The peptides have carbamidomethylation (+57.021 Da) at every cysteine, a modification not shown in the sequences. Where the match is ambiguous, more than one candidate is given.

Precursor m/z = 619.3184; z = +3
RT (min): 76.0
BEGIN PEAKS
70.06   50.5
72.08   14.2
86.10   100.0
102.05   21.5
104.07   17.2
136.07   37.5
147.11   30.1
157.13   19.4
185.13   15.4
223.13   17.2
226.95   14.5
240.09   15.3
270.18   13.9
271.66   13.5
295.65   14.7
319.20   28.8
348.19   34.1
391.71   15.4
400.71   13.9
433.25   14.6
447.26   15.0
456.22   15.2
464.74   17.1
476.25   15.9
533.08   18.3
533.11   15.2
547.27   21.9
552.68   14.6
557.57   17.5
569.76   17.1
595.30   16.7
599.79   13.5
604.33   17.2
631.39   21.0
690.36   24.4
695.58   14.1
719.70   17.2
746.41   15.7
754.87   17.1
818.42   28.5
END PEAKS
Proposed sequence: LAYVALDYEQELETAK 99%
Theoretical neutral mass: 1854.9251 Da; Precursor error: +4.4 ppm; Explained intensity: 51%; Cleavages seen: 9 of 15; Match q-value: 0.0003; Measured neutral mass: 1854.933 Da
Peak labels: 147.11 (y1), 319.20 (y3), 690.36 (y6), 818.42 (y7), 754.87 (y13^2), 185.13 (b2), 348.19 (b3), 447.26 (b4), 631.39 (b6), 746.41 (b7), 400.71 (y7-H2O^2), 157.13 (a2), 72.08 (imm V), 86.10 (imm L/I), 102.05 (imm E), 136.07 (imm Y)

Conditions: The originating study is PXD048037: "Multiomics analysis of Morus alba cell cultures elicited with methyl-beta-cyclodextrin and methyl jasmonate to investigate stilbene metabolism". Derived from Morus alba. The digesting enzyme was trypsin. Instrument: 6550 iFunnel Q-TOF LC/MS, CID.